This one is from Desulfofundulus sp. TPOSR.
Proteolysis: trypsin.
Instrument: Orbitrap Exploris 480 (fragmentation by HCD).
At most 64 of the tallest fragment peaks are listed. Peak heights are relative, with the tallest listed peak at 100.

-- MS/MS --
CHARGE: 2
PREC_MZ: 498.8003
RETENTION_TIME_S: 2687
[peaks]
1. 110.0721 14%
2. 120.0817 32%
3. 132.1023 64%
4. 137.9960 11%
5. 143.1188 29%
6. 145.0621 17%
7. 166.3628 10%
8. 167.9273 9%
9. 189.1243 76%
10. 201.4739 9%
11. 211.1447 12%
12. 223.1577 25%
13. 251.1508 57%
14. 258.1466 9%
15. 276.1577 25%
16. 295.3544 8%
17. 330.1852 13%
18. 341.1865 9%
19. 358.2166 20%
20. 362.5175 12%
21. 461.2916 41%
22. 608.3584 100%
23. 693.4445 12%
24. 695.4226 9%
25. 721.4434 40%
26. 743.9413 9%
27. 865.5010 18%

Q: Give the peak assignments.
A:
* 132.10 = y1 +L
* 189.12 = y2 +G
* 276.16 = y3 +S
* 251.15 = b2 +HL
* 461.29 = b4 +PL
* 608.36 = b5 +F
* 721.44 = b6 +L
* 865.50 = b8 +SG
* 258.15 = y3-H2O
* 223.16 = a2
* 693.44 = a6
* 145.06 = internal SG
* 211.14 = internal LP
* 358.22 = internal PLF
* 110.07 = immonium H
* 120.08 = immonium F

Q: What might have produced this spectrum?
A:
#1 HLPLFLSGL, probability 0.99